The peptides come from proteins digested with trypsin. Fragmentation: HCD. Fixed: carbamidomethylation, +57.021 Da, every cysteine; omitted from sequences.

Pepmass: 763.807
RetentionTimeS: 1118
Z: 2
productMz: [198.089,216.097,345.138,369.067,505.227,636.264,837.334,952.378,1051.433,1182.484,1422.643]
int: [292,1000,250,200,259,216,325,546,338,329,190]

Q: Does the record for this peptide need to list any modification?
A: No modifications to list.

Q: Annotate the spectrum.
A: {"b2-H2O": 198.089, "b2": 216.097, "b3": 345.138, "y4": 505.227, "y5": 636.264, "y7": 837.334, "y8": 952.378, "y9": 1051.433, "y10": 1182.484}

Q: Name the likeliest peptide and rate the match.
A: NTEMVDSNMNDEK
Confidence: very high, 99%